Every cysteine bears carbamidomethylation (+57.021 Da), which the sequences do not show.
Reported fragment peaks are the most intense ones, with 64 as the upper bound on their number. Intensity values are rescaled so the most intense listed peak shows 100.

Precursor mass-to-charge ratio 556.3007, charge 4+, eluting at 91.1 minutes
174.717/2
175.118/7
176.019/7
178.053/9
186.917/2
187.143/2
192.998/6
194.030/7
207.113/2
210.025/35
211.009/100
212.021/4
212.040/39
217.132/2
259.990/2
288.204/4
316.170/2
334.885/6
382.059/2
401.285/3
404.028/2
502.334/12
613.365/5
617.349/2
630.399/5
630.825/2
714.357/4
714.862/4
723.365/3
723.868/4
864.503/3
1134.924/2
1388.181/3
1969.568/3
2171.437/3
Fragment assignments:
ion	m/z
y1	175.118
y2	288.204
y3	401.285
y4	502.334
y5-NH3	613.365
b5-H2O	617.349
y5	630.399
b12-H2O 2+	714.357
b12-NH3 2+	714.862
b12 2+	723.365
b12 2+ 13C	723.868
y7	864.503
Possible sequences:
* LQQKHHRDDTVSFQTLLR, probability 90%
Modified residues: none; Chemical formula: C96H156N32O29; Cleavages seen: 7 of 17; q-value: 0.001; Order not fixed by the main ion series: L1-V11

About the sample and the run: Organisms in this study: Leishmania tarentolae and Trypanosoma cruzi cruzi. Peptides were generated by digestion with trypsin. Measured on Q Exactive.